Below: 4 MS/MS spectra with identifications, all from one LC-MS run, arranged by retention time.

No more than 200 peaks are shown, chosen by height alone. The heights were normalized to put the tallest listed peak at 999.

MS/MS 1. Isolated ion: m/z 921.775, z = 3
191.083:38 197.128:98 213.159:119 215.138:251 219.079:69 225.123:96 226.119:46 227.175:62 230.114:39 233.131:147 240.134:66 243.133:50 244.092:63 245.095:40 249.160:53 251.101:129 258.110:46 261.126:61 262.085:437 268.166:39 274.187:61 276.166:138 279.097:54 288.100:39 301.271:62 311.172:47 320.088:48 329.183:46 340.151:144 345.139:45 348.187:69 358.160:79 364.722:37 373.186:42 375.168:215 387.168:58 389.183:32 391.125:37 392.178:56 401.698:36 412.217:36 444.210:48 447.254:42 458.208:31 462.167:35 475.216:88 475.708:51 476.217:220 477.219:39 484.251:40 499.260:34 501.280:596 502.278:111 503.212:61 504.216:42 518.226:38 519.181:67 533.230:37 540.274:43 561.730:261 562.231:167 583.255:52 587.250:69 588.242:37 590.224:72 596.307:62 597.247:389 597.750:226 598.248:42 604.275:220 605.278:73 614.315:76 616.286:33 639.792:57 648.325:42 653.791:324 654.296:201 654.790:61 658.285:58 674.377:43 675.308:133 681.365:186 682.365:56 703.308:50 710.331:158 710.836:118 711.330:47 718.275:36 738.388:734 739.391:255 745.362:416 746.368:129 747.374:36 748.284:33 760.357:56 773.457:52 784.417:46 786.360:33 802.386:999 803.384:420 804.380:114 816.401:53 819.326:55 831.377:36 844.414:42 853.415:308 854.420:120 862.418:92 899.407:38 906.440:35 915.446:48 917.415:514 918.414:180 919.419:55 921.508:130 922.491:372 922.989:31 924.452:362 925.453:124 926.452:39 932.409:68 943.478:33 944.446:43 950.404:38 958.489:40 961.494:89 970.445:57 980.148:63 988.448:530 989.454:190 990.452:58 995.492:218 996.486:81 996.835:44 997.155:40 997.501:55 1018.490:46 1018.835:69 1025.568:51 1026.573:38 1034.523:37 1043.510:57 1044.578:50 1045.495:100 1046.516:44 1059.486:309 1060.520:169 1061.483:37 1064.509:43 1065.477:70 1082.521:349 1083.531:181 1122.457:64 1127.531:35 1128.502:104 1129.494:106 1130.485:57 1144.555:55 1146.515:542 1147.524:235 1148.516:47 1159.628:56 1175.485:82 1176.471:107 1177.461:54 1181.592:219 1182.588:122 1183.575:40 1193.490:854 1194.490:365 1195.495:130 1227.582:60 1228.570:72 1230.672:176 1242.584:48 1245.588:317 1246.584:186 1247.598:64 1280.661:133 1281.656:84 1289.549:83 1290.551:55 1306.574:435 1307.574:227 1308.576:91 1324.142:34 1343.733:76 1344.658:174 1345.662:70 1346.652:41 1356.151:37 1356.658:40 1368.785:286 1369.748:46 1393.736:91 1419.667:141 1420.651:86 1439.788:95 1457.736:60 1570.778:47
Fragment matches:
276.17,y2
501.28,y4
745.36,y6
373.19,y6++
802.39,y7
401.70,y7++
917.42,y8
915.45,y18++
1144.56,y23++
262.09,b2
375.17,b3
476.22,b4
604.28,b6
675.31,b7
484.25,y4-NH3
681.37,y6-CH4SO
738.39,y7-CH4SO
853.42,y8-CH4SO
899.41,y8-H2O
906.44,y18-H2O++
311.17,b3-CH4SO
412.22,b4-CH4SO
458.21,b4-H2O
540.27,b6-CH4SO
587.25,b6-NH3
658.29,b7-NH3
230.11,internal-TGA
345.14,internal-ATDG
477.22,b4 M+1
605.28,b6 M+1
682.37,y6-CH4SO M+1
739.39,y7-CH4SO M+1
746.37,y6 M+1
747.37,y6 M+2
803.38,y7 M+1
804.38,y7 M+2
854.42,y8-CH4SO M+1
918.41,y8 M+1
919.42,y8 M+2
Putative IDs:
1. NM(+15.99)ITGAAQMDGGILVVSATDGPM(+15.99)PQTR: high

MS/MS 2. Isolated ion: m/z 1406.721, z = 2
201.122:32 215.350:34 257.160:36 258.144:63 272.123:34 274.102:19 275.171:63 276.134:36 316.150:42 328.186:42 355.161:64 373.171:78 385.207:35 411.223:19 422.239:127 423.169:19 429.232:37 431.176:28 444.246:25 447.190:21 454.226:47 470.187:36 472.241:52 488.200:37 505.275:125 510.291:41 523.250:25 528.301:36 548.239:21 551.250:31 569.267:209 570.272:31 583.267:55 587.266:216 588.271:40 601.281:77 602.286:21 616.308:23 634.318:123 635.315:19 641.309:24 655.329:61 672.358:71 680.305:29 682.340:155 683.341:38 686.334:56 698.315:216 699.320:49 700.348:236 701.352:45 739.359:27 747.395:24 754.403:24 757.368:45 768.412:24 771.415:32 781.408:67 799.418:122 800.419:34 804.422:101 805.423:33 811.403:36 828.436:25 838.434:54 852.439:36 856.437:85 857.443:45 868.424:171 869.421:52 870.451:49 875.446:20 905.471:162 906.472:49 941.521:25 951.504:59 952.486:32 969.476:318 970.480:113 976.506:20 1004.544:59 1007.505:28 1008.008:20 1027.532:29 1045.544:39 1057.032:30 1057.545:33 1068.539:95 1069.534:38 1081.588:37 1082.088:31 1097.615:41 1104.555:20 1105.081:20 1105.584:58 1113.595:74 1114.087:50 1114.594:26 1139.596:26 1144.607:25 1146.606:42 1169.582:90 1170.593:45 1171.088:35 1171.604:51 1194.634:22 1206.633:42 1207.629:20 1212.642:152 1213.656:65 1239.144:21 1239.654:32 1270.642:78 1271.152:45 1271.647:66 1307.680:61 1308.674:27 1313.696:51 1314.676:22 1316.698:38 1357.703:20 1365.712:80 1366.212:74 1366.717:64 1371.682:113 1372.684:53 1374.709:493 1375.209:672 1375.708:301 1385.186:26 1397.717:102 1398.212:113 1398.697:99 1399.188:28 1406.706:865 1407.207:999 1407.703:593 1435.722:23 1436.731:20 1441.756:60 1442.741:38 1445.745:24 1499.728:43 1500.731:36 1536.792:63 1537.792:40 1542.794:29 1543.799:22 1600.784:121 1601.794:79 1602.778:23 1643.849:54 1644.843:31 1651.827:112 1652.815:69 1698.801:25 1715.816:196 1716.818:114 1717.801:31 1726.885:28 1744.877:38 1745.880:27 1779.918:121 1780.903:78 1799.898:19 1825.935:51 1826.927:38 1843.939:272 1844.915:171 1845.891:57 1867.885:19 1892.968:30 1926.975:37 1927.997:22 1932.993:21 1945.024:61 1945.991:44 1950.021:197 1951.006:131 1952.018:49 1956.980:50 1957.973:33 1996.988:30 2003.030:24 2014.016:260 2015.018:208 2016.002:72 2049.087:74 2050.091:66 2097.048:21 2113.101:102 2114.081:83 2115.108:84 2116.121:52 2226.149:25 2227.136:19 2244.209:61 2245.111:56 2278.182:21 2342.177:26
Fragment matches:
275.17,y2
422.24,y3
569.27,y4
698.32,y5
811.40,y6
868.42,y7
969.48,y8
1068.54,y9
1169.58,y10
1270.64,y11
1371.68,y12
1499.73,y13
1600.78,y14
1715.82,y15
1956.98,y17
2014.02,y18
1007.51,y18++
2113.10,y19
1057.03,y19++
2226.15,y20
1113.60,y20++
272.12,b3
373.17,b4
472.24,b5
587.27,b6
700.35,b7
799.42,b8
856.44,b9
1097.62,b11
1212.64,b12
1313.70,b13
1441.76,b14
1542.79,b15
1643.85,b16
1744.88,b17
1843.94,b18
1945.02,b19
257.16,y2-H2O
258.14,y2-NH3
505.28,y4-CH4SO
634.32,y5-CH4SO
680.31,y5-H2O
804.42,y7-CH4SO
905.47,y8-CH4SO
1004.54,y9-CH4SO
1105.58,y10-CH4SO
1206.63,y11-CH4SO
1307.68,y12-CH4SO
1536.79,y14-CH4SO
1698.80,y15-NH3
1779.92,y16-CH4SO
1950.02,y18-CH4SO
1996.99,y18-NH3
2049.09,y19-CH4SO
1081.59,y20-CH4SO++
1105.08,y20-NH3++
355.16,b4-H2O
454.23,b5-H2O
682.34,b7-H2O
781.41,b8-H2O
838.43,b9-H2O
951.50,b10-H2O
1194.63,b12-H2O
1726.89,b17-H2O
1825.94,b18-H2O
1926.98,b19-H2O
444.25,a5
672.36,a7
1374.71,precursor-CH4SO++
1397.72,precursor-H2O++
1406.71,precursor++
201.12,internal-TV
274.10,internal-GDT
276.13,internal-FQ
316.15,internal-DTV
328.19,internal-VDI
385.21,internal-DIVG
423.17,internal-M(+15.99)FQ
429.23,internal-TVDI
431.18,internal-DTVD
447.19,internal-GIEM(+15.99)
570.27,y4 M+1
588.27,b6 M+1
635.32,y5-CH4SO M+1
683.34,b7-H2O M+1
699.32,y5 M+1
701.35,b7 M+1
800.42,b8 M+1
805.42,y7-CH4SO M+1
857.44,b9 M+1
869.42,y7 M+1
906.47,y8-CH4SO M+1
970.48,y8 M+1
1008.01,y18++ M+1
1069.53,y9 M+1
1082.09,y20-CH4SO++ M+1
1170.59,y10 M+1
1171.60,y10 M+2
1207.63,y11-CH4SO M+1
1213.66,b12 M+1
1271.65,y11 M+1
1308.67,y12-CH4SO M+1
1372.68,y12 M+1
1375.21,precursor-CH4SO++ M+1
1375.71,precursor-CH4SO++ M+2
1398.21,precursor-H2O++ M+1
1407.21,precursor++ M+1
1407.70,precursor++ M+2
1500.73,y13 M+1
1537.79,y14-CH4SO M+1
1543.80,b15 M+1
1601.79,y14 M+1
1644.84,b16 M+1
1716.82,y15 M+1
1745.88,b17 M+1
1826.93,b18-H2O M+1
1957.97,y17 M+1
2015.02,y18 M+1
2050.09,y19-CH4SO M+1
2227.14,y20 M+1
Putative IDs:
1. VGDTVDIVGLKDTQTTTVTGIEM(+15.99)FQK: very high

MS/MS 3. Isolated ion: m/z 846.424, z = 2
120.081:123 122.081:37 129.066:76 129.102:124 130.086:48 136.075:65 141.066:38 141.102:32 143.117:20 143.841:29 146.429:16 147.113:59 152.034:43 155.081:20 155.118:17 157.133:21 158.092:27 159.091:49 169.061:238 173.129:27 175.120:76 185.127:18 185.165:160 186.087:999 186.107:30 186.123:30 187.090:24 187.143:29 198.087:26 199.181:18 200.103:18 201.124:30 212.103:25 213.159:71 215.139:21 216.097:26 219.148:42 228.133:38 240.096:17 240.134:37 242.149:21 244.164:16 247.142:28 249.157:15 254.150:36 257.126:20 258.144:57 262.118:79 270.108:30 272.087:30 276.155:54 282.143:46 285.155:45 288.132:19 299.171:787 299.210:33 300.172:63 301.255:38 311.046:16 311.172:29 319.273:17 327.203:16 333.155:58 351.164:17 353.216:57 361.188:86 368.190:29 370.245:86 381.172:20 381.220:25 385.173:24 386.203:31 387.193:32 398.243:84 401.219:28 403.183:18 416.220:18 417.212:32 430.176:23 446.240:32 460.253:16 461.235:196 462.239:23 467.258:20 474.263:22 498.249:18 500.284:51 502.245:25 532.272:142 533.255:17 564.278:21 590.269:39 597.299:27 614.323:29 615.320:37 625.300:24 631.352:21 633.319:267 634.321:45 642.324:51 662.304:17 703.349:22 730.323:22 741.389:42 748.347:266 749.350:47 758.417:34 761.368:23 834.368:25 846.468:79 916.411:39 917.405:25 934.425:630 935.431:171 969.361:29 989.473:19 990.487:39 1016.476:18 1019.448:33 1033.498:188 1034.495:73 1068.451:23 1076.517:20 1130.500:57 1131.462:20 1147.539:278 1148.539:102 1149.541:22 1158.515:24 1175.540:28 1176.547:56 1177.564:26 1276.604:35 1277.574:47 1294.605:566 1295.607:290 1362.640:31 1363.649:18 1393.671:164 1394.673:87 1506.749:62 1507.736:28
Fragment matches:
147.11,y1
276.16,y2
461.24,y4
532.27,y5
633.32,y6
748.35,y7
934.43,y8
1033.50,y9
1147.54,y10
1294.61,y11
1393.67,y12
1506.75,y13
186.09,b2
299.17,b3
398.24,b4
758.42,b7
129.10,y1-H2O
130.09,y1-NH3
258.14,y2-H2O
386.20,y3-H2O
916.41,y8-H2O
1016.48,y9-NH3
1130.50,y10-NH3
1276.60,y11-H2O
1277.57,y11-NH3
169.06,b2-NH3
282.14,b3-NH3
642.32,b6-NH3
741.39,b7-NH3
158.09,a2
370.25,a4
129.07,internal-AG
185.17,internal-LV-CO
213.16,internal-LV
219.15,internal-VF-CO
242.15,internal-QL
247.14,internal-VF
257.13,internal-AGQ
262.12,internal-FN
361.19,internal-VFN
460.25,internal-VFNV
120.08,imm(F)
159.09,imm(W)
187.09,b2 M+1
300.17,b3 M+1
462.24,y4 M+1
634.32,y6 M+1
749.35,y7 M+1
935.43,y8 M+1
1034.50,y9 M+1
1148.54,y10 M+1
1149.54,y10 M+2
1295.61,y11 M+1
1394.67,y12 M+1
Putative IDs:
1. GQLVFNVWDTAGQEK: very high

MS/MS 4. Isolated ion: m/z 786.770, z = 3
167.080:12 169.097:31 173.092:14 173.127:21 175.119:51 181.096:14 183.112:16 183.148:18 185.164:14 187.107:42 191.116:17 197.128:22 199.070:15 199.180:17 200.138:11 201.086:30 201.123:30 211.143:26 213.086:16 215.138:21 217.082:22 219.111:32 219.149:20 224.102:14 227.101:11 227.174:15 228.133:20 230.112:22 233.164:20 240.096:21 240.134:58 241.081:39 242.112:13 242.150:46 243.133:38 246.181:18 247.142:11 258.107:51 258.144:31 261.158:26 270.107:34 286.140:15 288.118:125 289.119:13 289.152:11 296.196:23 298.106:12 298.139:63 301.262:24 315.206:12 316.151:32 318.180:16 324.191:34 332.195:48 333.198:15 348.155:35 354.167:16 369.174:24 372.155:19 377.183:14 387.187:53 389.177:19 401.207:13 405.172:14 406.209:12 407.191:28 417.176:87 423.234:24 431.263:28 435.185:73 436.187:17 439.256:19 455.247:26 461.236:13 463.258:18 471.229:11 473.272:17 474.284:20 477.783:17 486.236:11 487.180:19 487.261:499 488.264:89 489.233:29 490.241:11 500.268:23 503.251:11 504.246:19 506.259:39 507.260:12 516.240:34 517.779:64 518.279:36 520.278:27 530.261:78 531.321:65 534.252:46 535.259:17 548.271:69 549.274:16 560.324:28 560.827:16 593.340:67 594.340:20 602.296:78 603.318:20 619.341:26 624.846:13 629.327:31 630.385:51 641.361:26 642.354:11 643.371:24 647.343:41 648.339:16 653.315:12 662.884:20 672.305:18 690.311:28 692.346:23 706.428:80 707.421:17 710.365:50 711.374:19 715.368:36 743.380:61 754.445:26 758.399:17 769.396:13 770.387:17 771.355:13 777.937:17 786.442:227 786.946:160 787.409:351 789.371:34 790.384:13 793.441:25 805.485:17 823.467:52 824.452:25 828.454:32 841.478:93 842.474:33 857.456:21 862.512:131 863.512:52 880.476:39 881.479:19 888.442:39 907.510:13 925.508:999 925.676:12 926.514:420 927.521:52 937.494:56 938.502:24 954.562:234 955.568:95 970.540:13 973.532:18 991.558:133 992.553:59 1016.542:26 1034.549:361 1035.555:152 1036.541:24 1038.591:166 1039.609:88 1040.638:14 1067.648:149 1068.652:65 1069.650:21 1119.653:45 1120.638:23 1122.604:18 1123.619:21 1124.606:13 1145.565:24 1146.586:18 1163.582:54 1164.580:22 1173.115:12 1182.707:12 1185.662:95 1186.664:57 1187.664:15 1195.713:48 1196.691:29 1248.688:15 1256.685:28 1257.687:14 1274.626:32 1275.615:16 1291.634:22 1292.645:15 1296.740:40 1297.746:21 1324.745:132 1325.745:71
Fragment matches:
246.18,y2
173.13,y3++
474.28,y4
531.32,y5
630.39,y6
793.44,y7
880.48,y8
937.49,y9
1034.55,y10
517.78,y10++
1163.58,y11
1291.63,y12
711.37,y19+++
227.17,b2
641.36,b5
754.45,b6
841.48,b7
954.56,b8
477.78,b8++
1067.65,b9
1195.71,b10
1324.75,b11
662.88,b11++
1016.54,y10-H2O
1145.57,y11-H2O
1146.59,y11-NH3
1274.63,y12-NH3
823.47,b7-H2O
824.45,b7-NH3
199.18,a2
224.10,internal-PGS-H2O
242.11,internal-PGS
286.14,internal-VGE
407.19,internal-GSYV
504.25,internal-PGSYV
518.28,y10++ M+1
842.47,b7 M+1
881.48,y8 M+1
938.50,y9 M+1
955.57,b8 M+1
1035.56,y10 M+1
1068.65,b9 M+1
1069.65,b9 M+2
1164.58,y11 M+1
1292.65,y12 M+1
1325.75,b11 M+1
Putative IDs:
1. LLREELSLLQEPGSYVGEVVK: very high

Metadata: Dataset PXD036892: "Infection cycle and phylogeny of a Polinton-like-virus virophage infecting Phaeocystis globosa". Viral lysates: SDS lysis, SDS-PAGE and in-gel trypsin digestion, 60 min gradient. Cells: SDS lysis, bead beating and sonication, S-Trap in-solution trypsin digestion, 120 min gradient. Nano-LC-MS/MS on Q Exactive Plus or HF, positive mode, data-dependent HCD. Experimental condition: method: Q Exactive HF. The enzyme used for digestion was trypsin. The peptide ions were fragmented by HCD.